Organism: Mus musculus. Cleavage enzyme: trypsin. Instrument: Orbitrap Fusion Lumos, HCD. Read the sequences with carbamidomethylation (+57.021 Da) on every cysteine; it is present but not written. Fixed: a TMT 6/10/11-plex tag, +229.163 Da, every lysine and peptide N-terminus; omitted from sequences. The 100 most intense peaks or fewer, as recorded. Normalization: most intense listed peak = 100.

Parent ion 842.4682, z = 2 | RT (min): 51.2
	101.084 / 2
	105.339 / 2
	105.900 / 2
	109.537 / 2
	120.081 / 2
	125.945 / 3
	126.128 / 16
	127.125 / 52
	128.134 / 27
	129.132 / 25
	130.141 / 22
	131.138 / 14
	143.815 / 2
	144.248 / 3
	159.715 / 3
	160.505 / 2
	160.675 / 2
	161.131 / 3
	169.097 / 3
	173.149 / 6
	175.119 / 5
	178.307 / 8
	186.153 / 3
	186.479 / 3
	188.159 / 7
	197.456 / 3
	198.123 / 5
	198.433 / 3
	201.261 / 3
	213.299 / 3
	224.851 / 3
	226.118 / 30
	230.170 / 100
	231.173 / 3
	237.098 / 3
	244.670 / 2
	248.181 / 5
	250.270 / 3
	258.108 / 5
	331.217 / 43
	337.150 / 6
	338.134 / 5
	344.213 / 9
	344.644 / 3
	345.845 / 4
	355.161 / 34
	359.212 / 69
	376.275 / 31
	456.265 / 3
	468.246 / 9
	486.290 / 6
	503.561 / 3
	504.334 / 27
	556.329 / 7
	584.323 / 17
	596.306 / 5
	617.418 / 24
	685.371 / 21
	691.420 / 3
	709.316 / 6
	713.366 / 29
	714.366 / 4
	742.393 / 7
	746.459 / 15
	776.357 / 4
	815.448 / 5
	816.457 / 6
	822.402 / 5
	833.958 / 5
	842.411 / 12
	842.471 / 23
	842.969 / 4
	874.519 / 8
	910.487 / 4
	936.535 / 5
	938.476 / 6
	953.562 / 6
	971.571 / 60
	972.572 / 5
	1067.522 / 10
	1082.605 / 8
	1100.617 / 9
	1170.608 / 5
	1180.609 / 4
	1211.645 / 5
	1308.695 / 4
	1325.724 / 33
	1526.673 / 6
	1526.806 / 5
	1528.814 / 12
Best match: EPQEPQELQK
Certainty: 99%
Modifications: only the fixed ones
Explained intensity: 82%
Bonds covered: 9 of 9
Observed mass: 1682.922 Da
Ion assignments: 376.275 (y1); 504.334 (y2); 617.418 (y3); 746.459 (y4); 874.519 (y5); 971.571 (y6); 486.290 (y6^2); 1100.617 (y7); 1325.724 (y9); 359.212 (b1); 456.265 (b2); 584.323 (b3); 713.366 (b4); 938.476 (b6); 1067.522 (b7); 1180.609 (b8); 953.562 (y6-H2O); 1082.605 (y7-H2O); 1211.645 (y8-NH3); 1308.695 (y9-NH3); 331.217 (a1); 556.329 (a3); 685.371 (a4); 910.487 (a6); 833.958 (parent-NH3^2); 842.471 (parent^2); 198.123 (internal PQ-CO); 226.118 (internal PQ); 258.108 (internal QE); 337.150 (internal PQE-H2O); 355.161 (internal PQE); 468.246 (internal PQEL); 596.306 (internal PQELQ); 709.316 (internal PQEPQE); 230.170 (intact tag); 126.128 (reporter ion); 127.125 (reporter ion); 128.134 (reporter ion); 129.132 (reporter ion); 130.141 (reporter ion); 131.138 (reporter ion); 231.173 (intact tag 13C); 714.366 (b4 13C); 842.969 (parent^2 13C); 972.572 (y6 13C)